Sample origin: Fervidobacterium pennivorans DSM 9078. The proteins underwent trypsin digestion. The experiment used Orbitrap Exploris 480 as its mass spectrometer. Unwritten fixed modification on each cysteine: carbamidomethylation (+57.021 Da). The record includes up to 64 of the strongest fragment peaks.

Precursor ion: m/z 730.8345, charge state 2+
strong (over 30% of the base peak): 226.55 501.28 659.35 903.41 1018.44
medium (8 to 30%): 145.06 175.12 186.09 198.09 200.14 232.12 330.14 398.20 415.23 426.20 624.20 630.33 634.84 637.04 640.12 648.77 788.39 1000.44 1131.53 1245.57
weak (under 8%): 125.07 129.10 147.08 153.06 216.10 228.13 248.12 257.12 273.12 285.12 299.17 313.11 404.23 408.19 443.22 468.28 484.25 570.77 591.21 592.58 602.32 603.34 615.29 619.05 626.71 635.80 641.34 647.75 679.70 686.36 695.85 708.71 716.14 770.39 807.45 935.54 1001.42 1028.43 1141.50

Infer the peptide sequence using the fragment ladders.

Given a precursor m/z of 730.8345 and a charge of 2+, the neutral mass equals 1459.654 Da.

Beginning at water plus a proton (19.018), read the y ions from the C-terminus:
y1 175.12: +156.10 = R
y3 404.23: +229.11 = a gap consistent with Q + T
y4 501.28: +97.05 = P
y5 602.32: +101.04 = T
y6 659.35: +57.03 = G
y7 788.39: +129.04 = E
y8 903.41: +115.02 = D
y9 1018.44: +115.03 = D
y10 1131.53: +113.09 = L/I
y11 1245.57: +114.04 = N
From the last y ion to the whole peptide (MH+): 215.09 = a gap consistent with N + T, or Q + S

The b series is read from the N-terminus and starts from a proton (1.007):
b2 145.06: +144.05 = a gap consistent with G + S
b3 216.10: +71.04 = A
b4 330.14: +114.04 = N
b5 443.22: +113.08 = L/I

So far the sequence reads <gap 144.05>ANLDDEGTP<gap 229.11>R, with masses in place of the unread parts. Any L could be I.

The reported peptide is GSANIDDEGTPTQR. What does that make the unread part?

Gap 144.05 -> GS (144.053)
Gap 229.11 -> TQ (229.106)
Peptide mass: 1459.654 Da (calculated).

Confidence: near certain
Ion assignments: 175.12 -> y1 | 404.23 -> y3 | 501.28 -> y4 | 602.32 -> y5 | 659.35 -> y6 | 788.39 -> y7 | 903.41 -> y8 | 1018.44 -> y9 | 1131.53 -> y10 | 1245.57 -> y11 | 145.06 -> b2 | 216.10 -> b3 | 330.14 -> b4 | 443.22 -> b5 | 484.25 -> y4-NH3 | 641.34 -> y6-H2O | 1000.44 -> y9-H2O | 1001.42 -> y9-NH3 | 198.09 -> b3-H2O | 313.11 -> b4-NH3 | 426.20 -> b5-NH3 | 415.23 -> a5 | 186.09 -> int. AN | 200.14 -> int. NI-CO | 228.13 -> int. NI | 273.12 -> int. SAN | 299.17 -> int. ANI